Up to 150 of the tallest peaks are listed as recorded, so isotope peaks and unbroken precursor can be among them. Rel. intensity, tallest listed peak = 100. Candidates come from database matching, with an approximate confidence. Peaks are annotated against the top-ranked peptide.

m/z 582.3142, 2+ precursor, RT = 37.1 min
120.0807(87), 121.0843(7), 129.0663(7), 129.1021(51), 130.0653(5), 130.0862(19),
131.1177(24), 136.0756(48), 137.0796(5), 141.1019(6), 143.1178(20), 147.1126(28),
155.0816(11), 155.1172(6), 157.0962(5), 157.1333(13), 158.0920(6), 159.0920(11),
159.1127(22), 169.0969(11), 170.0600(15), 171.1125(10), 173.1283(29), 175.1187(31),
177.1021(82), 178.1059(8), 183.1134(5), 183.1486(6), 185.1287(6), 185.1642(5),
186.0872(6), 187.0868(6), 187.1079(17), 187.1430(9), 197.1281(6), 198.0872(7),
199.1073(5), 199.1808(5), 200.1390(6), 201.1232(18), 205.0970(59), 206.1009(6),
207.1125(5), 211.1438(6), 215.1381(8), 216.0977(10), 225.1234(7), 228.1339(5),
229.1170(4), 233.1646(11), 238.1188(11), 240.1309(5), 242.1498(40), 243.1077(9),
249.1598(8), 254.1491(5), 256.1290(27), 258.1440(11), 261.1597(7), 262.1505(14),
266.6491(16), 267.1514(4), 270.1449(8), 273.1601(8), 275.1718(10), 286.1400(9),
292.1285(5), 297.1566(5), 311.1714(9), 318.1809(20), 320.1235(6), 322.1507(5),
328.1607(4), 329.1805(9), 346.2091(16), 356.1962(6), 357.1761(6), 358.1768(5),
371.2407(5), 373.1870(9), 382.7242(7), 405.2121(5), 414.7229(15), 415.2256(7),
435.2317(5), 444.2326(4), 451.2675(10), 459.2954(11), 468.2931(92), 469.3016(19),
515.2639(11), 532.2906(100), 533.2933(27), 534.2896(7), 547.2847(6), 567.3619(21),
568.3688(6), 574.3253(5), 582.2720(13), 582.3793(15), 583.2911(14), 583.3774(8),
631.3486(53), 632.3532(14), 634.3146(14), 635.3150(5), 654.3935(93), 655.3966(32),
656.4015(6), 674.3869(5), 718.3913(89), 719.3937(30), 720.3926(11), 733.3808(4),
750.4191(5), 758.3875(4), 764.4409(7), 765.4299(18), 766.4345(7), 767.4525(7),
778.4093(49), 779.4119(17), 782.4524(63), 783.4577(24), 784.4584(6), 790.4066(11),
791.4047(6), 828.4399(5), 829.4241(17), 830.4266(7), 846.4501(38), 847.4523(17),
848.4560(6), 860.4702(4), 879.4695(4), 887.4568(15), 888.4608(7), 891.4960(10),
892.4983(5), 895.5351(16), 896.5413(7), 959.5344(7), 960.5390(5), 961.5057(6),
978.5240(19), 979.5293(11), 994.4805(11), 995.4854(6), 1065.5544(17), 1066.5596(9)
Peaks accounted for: 175.1187 (y1), 322.1507 (y2), 532.2906 (y4), 718.3913 (y6), 846.4501 (y7), 959.5344 (y8), 205.0970 (b2), 318.1809 (b3), 158.0920 (y1-NH3), 371.2407 (y3-CH4SO), 468.2931 (y4-CH4SO), 567.3619 (y5-CH4SO), 654.3935 (y6-CH4SO), 782.4524 (y7-CH4SO), 828.4399 (y7-H2O), 829.4241 (y7-NH3), 414.7229 (y7-H2O^2), 895.5351 (y8-CH4SO), 187.0868 (b2-H2O), 515.2639 (b5-H2O), 177.1021 (a2), 311.1714 (internal LQS-H2O), 329.1805 (internal LQS), 358.1768 (internal PLM[Oxidation]), 120.0807 (imm. F), 121.0843 (imm. F M+1), 178.1059 (a2 M+1), 206.1009 (b2 M+1), 415.2256 (y7-H2O^2 M+1), 533.2933 (y4 M+1), 568.3688 (y5-CH4SO M+1), 655.3966 (y6-CH4SO M+1), 656.4015 (y6-CH4SO M+2), 719.3937 (y6 M+1), 720.3926 (y6 M+2), 783.4577 (y7-CH4SO M+1), 784.4584 (y7-CH4SO M+2), 830.4266 (y7-NH3 M+1), 847.4523 (y7 M+1), 848.4560 (y7 M+2), 896.5413 (y8-CH4SO M+1), 960.5390 (y8 M+1)
Match: GFLQSVPLM[Oxidation]R, probability 99%
Modified residues: oxidation on M9 | Chemical formula: C52H86N14O14S | Calculated monoisotopic mass: 1162.6169 Da | Mass error: -2.6 ppm | Matched intensity: 47% | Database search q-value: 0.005 | Residues whose order the peaks leave open: G1-F2, S5-V6, P7-L8

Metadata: Digested with trypsin. Acquisition details: instrument Q Exactive HF, fragmentation HCD.